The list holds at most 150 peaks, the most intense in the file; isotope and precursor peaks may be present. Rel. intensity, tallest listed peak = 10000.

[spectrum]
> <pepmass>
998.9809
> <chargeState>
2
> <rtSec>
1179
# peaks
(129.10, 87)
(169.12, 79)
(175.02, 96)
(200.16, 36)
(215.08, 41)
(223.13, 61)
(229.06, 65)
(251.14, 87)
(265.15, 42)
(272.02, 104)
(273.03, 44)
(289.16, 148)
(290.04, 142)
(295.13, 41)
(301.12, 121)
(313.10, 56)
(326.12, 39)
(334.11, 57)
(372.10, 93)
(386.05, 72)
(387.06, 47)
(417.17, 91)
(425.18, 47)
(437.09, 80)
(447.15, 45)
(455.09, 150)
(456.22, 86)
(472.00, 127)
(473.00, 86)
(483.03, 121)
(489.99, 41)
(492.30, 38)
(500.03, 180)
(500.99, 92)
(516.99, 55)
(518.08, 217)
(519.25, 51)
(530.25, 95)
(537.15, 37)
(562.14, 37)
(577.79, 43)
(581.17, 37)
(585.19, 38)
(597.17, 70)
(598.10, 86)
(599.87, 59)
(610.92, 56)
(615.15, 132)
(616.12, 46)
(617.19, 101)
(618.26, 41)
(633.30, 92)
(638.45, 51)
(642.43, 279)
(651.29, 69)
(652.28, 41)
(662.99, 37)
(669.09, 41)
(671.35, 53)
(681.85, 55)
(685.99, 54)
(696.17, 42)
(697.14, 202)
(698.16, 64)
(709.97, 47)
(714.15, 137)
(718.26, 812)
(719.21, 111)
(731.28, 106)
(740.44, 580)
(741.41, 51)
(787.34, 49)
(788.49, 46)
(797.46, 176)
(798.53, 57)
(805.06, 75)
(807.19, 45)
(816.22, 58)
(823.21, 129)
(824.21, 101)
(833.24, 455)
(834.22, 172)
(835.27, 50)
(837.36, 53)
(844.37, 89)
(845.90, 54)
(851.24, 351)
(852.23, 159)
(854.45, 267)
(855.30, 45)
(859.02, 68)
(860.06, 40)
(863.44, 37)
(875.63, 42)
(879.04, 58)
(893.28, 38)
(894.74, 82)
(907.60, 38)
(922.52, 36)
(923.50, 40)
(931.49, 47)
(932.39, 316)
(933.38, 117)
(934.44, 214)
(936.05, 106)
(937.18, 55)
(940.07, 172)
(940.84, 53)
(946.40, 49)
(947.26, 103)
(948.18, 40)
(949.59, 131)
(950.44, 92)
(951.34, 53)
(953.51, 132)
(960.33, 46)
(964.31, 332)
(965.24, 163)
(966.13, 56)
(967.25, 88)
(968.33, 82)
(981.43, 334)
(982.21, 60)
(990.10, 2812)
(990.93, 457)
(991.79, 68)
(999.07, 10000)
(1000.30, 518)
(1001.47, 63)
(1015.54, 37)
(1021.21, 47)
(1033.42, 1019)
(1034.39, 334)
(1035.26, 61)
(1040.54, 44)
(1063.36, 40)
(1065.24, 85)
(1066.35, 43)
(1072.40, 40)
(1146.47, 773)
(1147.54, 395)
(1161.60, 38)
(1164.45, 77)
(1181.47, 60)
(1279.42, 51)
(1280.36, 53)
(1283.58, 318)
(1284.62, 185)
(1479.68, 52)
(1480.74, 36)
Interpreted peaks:
  175.02 y1 +R
  289.16 y3 +GG
  417.17 y4 +Q
  530.25 y5 +L
  617.19 y6 +S
  718.26 y7 +T
  932.39 y9 +VD
  1033.42 y10 +T
  1146.47 y11 +L
  1283.58 y12 +H
  642.43 y12^2
  740.44 y14^2 +PV
  797.46 y15^2 +N
  854.45 y16^2 +N
  934.44 y17^2 +C[+57.0215]
  518.08 b4
  615.15 b5 +P
  714.15 b6 +V
  851.24 b7 +H
  964.31 b8 +L
  1164.45 b10 +TV
  816.22 y8-17
  386.05 b3-18
  500.03 b4-18
  597.17 b5-18
  598.10 b5-17
  697.14 b6-17
  947.26 b8-17
  823.21 a7
  990.10 precursor-18^2
  519.25 b4 M+1
  616.12 b5 M+1
  618.26 y6 M+1
  698.16 b6-17 M+1
  719.21 y7 M+1
  852.23 b7 M+1
  933.38 y9 M+1
  948.18 b8-17 M+1
  965.24 b8 M+1
  1034.39 y10 M+1
  1284.62 y12 M+1
First choice: EC[+57.0215]NNPVHLTVDTSLQGGR - 99%
Modified residues: carbamidomethylation on C2 | Calculated monoisotopic mass: 1995.9432 Da | Precursor mass error: +2.0 ppm | Explained intensity: 38% | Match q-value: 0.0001 | Source protein: Eukaryotic translation initiation factor 3 subunit F-1 (eIF3f1, Q9VN50) | Protein positions: 109-126 | Precursor neutral mass: 1995.947 Da | Order taken from the database: none

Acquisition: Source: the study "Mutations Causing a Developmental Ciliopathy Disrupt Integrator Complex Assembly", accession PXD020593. Species listed for the study: Drosophila melanogaster and Homo sapiens. Sample conditions: strain: S2. Enzymatic digestion was performed using trypsin. The mass spectrometer used for acquisition was Orbitrap Fusion. Fragments were measured at unit resolution, so match them within 0.5 m/z.